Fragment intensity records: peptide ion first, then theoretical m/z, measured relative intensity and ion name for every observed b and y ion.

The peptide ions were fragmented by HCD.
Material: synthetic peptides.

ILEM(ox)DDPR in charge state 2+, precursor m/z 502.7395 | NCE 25
1) 175.119 [16] <y_1>
2) 227.175 [182] <b_2>
3) 272.172 [999] <y_2>
4) 325.134 [2] <y_5²⁺>
5) 356.218 [39] <b_3>
6) 387.199 [15] <y_3>
7) 389.655 [51] <y_6²⁺>
8) 446.197 [76] <y_7²⁺>
9) 502.226 [33] <y_4>
10) 618.280 [14] <b_5>
11) 649.261 [96] <y_5>
12) 733.307 [267] <b_6>
13) 778.304 [439] <y_6>
14) 891.388 [117] <y_7>

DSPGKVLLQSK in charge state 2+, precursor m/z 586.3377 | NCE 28
1) 147.113 [36] <y_1>
2) 203.066 [41] <b_2>
3) 234.145 [87] <y_2>
4) 300.119 [2] <b_3>
5) 357.140 [8] <b_4>
6) 362.203 [34] <y_3>
7) 408.271 [13] <y_7²⁺>
8) 436.782 [16] <y_8²⁺>
9) 469.769 [2] <b_9²⁺>
10) 475.287 [49] <y_4>
11) 485.308 [999] <y_9²⁺>
12) 513.285 [3] <b_10²⁺>
13) 528.824 [334] <y_10²⁺>
14) 584.304 [28] <b_6>
15) 588.372 [75] <y_5>
16) 687.440 [104] <y_6>
17) 697.388 [19] <b_7>
18) 810.472 [17] <b_8>
19) 815.535 [23] <y_7>
20) 872.556 [60] <y_8>
21) 938.531 [20] <b_9>
22) 969.609 [65] <y_9>
23) 1025.563 [10] <b_10>

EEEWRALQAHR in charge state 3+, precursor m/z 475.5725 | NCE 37
1) 156.593 [74] <y_2²⁺>
2) 175.119 [999] <y_1>
3) 192.111 [32] <y_3²⁺>
4) 256.140 [19] <y_4²⁺>
5) 259.092 [69] <b_2>
6) 312.178 [279] <y_2>
7) 312.682 [14] <y_5²⁺>
8) 383.215 [720] <y_3>
9) 426.252 [366] <y_7²⁺>
10) 511.274 [710] <y_4>
11) 519.291 [873] <y_8²⁺>
12) 583.812 [647] <y_9²⁺>
13) 624.358 [166] <y_5>
14) 648.334 [190] <y_10²⁺>
15) 695.395 [238] <y_6>
16) 730.315 [28] <b_5>
17) 801.353 [17] <b_6>

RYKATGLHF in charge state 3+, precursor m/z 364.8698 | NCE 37
1) 166.086 [255] <y_1>
2) 260.156 [133] <b_4²⁺>
3) 303.145 [999] <y_2>
4) 320.172 [509] <b_2>
5) 416.229 [47] <y_3>
6) 448.267 [433] <b_3>
7) 473.251 [129] <y_4>
8) 519.304 [66] <b_4>
9) 574.298 [106] <y_5>
10) 620.352 [26] <b_5>
11) 645.336 [45] <y_6>
12) 677.373 [181] <b_6>
13) 773.430 [30] <y_7>
14) 790.457 [32] <b_7>

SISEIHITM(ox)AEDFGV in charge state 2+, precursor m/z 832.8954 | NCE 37
1) 118.086 [227] <y_1>
2) 175.108 [415] <y_2>
3) 201.123 [741] <b_2>
4) 288.155 [93] <b_3>
5) 322.176 [185] <y_3>
6) 417.198 [381] <b_4>
7) 530.282 [186] <b_5>
8) 667.341 [999] <b_6>
9) 780.425 [575] <b_7>
10) 881.473 [253] <b_8>
11) 1028.508 [289] <b_9>
12) 1099.545 [156] <b_10>
13) 1228.588 [99] <b_11>
14) 1343.615 [224] <b_12>

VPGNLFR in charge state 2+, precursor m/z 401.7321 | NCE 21
1) 175.119 [5] <y_1>
2) 197.128 [26] <b_2>
3) 254.150 [2] <b_3>
4) 275.161 [1] <y_4²⁺>
5) 303.672 [1] <y_5²⁺>
6) 322.187 [7] <y_2>
7) 352.198 [999] <y_6²⁺>
8) 368.193 [2] <b_4>
9) 435.271 [7] <y_3>
10) 481.277 [1] <b_5>
11) 549.314 [12] <y_4>
12) 606.336 [112] <y_5>
13) 628.345 [1] <b_6>
14) 703.389 [117] <y_6>

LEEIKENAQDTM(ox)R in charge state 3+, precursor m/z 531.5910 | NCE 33
1) 175.119 [138] <y_1>
2) 212.105 [14] <y_3²⁺>
3) 243.134 [999] <b_2>
4) 269.618 [11] <y_4²⁺>
5) 322.154 [53] <y_2>
6) 333.647 [18] <y_5²⁺>
7) 369.166 [14] <y_6²⁺>
8) 372.177 [245] <b_3>
9) 423.202 [354] <y_3>
10) 428.724 [14] <b_7²⁺>
11) 464.243 [54] <b_8²⁺>
12) 485.261 [44] <b_4>
13) 538.229 [469] <y_4>
14) 554.756 [672] <y_9²⁺>
15) 611.298 [421] <y_10²⁺>
16) 613.356 [5] <b_5>
17) 666.288 [276] <y_5>
18) 675.820 [519] <y_11²⁺>
19) 737.325 [156] <y_6>
20) 740.341 [458] <y_12²⁺>
21) 742.398 [21] <b_6>
22) 851.368 [220] <y_7>
23) 856.441 [32] <b_7>
24) 927.478 [34] <b_8>
25) 980.410 [295] <y_8>
26) 1108.505 [87] <y_9>
27) 1221.589 [9] <y_10>